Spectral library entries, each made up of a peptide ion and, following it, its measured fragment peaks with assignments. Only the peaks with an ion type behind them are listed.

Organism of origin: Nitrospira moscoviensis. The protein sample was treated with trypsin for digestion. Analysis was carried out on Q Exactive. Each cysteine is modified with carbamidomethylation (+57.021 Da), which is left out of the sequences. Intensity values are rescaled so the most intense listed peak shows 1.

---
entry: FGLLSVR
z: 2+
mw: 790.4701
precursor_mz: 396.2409
masses: [72.081,86.097,112.087,120.080,143.118,158.092,159.113,171.111,175.118,177.101,187.108,205.096,257.160,318.180,344.191,361.218,457.270,474.301,587.385,644.406]
heights: [0.11,0.55,0.03,1.00,0.03,0.03,0.02,0.02,0.16,0.09,0.02,0.16,0.03,0.03,0.03,0.19,0.02,0.19,0.11,0.21]
assignment: ["imm. V","imm. L/I","imm. R-NH3","imm. F","internal-GL-CO","y1-NH3","internal-SV-CO","internal-GL","y1","a2","internal-SV","b2","y2-NH3","b3","y3-NH3","y3","y4-NH3","y4","y5","y6"]
Posterior probability: 99%

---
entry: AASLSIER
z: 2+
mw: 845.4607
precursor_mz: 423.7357
masses: [60.045,86.097,112.087,115.086,143.081,173.128,175.118,183.113,201.122,212.103,230.113,343.692,417.244,504.276,617.360,704.392]
heights: [0.09,0.92,0.09,1.00,0.69,0.56,0.73,0.10,0.26,0.14,0.18,0.10,0.16,0.79,0.22,0.34]
assignment: ["imm. S","imm. L/I","imm. R-NH3","a2","b2","internal-SL-CO","y1","internal-SL-H2O","internal-SL","b3-H2O","b3","y6-H2O++","y3","y4","y5","y6"]
Posterior probability: 99%

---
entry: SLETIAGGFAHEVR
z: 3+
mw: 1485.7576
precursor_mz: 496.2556
masses: [110.071,120.081,158.092,173.128,175.118,187.144,201.123,213.086,215.137,231.097,274.187,403.227,436.720,472.236,611.321,872.420,943.473]
heights: [0.24,0.30,0.08,1.00,0.27,0.25,0.21,0.10,0.09,0.10,0.21,0.10,0.12,0.12,0.14,0.20,0.29]
assignment: ["imm. H","imm. F","y1-NH3","a2","y1","internal-TI-CO","b2","internal-ET-H2O","internal-TI","internal-ET","y2","y3","y8++","y9++","y5","y8","y9"]
Posterior probability: 99%

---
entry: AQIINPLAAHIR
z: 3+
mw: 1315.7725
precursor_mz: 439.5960
masses: [110.071,175.118,183.076,199.180,200.102,227.176,228.133,389.238,425.258,496.295,567.332,680.416,777.465]
heights: [0.43,0.56,0.67,0.81,0.88,0.30,0.40,0.35,0.22,0.30,0.99,0.42,1.00]
assignment: ["imm. H","y1","b2-NH3","internal-II-CO","b2","internal-II","internal-IN","y7++","y3","y4","y5","y6","y7"]
Posterior probability: 99%